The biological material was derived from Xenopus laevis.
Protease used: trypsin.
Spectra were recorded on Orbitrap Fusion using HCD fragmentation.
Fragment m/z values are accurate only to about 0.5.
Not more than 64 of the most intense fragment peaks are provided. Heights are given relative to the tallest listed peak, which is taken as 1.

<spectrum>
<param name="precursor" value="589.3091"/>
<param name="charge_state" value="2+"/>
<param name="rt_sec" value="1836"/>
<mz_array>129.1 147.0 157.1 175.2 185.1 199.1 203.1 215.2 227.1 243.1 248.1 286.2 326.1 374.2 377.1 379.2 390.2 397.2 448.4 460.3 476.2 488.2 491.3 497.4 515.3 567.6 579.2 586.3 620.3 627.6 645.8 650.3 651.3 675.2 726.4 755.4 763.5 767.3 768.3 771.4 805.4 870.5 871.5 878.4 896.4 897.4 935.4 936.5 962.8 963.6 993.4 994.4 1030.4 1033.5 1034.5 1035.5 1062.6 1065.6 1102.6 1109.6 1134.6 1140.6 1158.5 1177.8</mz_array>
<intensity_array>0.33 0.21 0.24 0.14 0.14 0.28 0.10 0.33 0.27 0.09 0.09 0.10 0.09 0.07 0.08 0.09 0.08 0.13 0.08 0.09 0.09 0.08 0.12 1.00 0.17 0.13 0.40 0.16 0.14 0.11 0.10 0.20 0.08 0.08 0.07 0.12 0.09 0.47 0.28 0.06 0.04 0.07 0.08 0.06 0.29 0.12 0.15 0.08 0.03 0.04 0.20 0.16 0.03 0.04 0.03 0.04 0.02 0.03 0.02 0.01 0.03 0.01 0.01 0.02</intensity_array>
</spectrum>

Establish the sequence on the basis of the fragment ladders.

The 2+ precursor at m/z 589.3091 corresponds to a neutral mass of 1176.604 Da.

The y-ion series, read from the C-terminus, with a start of 19.018 (water plus a proton):
y1 147.0: +128.0 = K/Q
y2 248.1: +101.1 = T
y4 390.2: +142.1 = a gap consistent with A + A
y5 491.3: +101.1 = T
y6 620.3: +129.0 = E
y7 767.3: +147.0 = F
y8 896.4: +129.1 = E
y9 993.4: +97.0 = P
The whole peptide (MH+) lies 184.2 above the last y ion, matching possibly A + L/I, or P + S

That gives {184.2}PEFET{142.1}T(K/Q); these steps do not settle the rest.

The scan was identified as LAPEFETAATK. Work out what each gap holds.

184.2 = LA (calculated 184.121)
142.1 = AA (calculated 142.074)
Calculated mass 1176.603 Da; observed 1176.604 Da.

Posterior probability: 99%
Ion assignments: 129.1 -> y1-H2O, 147.0 -> y1, 157.1 -> a2, 185.1 -> b2, 248.1 -> y2, 390.2 -> y4, 488.2 -> y9-H2O^2, 491.3 -> y5, 497.4 -> y9^2, 620.3 -> y6, 767.3 -> y7, 768.3 -> y7 13C, 878.4 -> y8-H2O, 896.4 -> y8, 897.4 -> y8 13C, 993.4 -> y9, 994.4 -> y9 13C